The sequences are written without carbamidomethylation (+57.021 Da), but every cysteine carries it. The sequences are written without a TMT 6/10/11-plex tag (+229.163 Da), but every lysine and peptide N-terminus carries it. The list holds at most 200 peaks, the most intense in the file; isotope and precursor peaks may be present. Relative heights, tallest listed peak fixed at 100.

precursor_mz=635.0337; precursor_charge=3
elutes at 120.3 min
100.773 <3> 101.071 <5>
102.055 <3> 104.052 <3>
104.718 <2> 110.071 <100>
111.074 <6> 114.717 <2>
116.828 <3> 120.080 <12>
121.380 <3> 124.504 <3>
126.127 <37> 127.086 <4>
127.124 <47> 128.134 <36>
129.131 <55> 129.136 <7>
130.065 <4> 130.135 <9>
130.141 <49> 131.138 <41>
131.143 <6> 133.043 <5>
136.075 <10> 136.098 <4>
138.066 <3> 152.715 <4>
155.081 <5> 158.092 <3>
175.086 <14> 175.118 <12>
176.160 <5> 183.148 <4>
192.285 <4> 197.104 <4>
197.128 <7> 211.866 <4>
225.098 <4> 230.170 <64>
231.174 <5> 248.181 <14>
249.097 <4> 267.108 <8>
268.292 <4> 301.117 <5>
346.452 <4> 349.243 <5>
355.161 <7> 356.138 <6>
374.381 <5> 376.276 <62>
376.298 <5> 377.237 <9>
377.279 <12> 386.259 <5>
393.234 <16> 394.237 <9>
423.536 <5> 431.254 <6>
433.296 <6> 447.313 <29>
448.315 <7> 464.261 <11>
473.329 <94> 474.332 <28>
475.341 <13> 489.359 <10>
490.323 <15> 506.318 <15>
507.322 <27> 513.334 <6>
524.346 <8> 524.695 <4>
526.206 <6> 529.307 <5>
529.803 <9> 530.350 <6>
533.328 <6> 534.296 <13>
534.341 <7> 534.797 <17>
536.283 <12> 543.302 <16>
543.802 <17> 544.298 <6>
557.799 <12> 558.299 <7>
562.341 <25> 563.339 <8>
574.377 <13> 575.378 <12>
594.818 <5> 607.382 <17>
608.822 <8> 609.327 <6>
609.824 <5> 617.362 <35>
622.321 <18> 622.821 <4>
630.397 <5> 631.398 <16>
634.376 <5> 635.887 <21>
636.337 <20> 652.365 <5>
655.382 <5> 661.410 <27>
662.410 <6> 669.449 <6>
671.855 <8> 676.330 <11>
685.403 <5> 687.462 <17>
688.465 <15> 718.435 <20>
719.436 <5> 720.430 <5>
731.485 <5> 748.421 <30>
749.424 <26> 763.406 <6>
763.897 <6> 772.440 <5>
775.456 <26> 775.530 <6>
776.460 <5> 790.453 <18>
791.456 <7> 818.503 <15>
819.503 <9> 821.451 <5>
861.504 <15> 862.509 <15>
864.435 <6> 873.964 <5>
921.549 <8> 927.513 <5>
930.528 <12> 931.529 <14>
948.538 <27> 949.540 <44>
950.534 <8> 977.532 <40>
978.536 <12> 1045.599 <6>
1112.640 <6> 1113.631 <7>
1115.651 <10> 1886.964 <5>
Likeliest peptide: VGFTNISHMLTPK - very high
Mods: only the fixed ones; Mass error: -0.5 ppm; Explained intensity: 49%; Bonds covered: 10 of 12; Residues whose order the peaks leave open: V1-G2, T4-N5
Annotated peaks:
  110.071 immonium H
  473.329 y2
  230.170 tag ion
  376.276 y1
  129.131 reporter ion
  130.141 reporter ion
  127.124 reporter ion
  131.138 reporter ion
  126.127 reporter ion
  128.134 reporter ion
  748.421 b5
  474.332 y2 isotope
  948.538 b7
  749.424 b5 isotope
  543.802 b8(2+) isotope
  687.462 y4
  543.302 b8(2+)
  861.504 b6
  818.503 y5
  862.509 b6 isotope
  688.465 y4 isotope
  574.377 y3
  534.296 b8-18(2+)
  930.528 b7-18
  120.080 immonium F
  377.279 y1 isotope
  130.135 reporter ion
  819.503 y5 isotope
  608.822 b9(2+)
  129.136 reporter ion
  111.074 immonium H isotope
  533.328 b3
  669.449 y4-18
  131.143 reporter ion
  356.138 int(SHM)
  609.327 b9(2+) isotope
  544.298 b8(2+) 2nd isotope
  231.174 tag ion isotope
  609.824 b9(2+) 2nd isotope
  720.430 a5
  386.259 b2
  104.052 immonium M

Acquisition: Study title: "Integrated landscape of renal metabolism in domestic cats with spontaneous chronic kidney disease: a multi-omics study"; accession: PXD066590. The sample under study is from Felis catus. The proteins had been digested by trypsin. The data come from Orbitrap Fusion Lumos.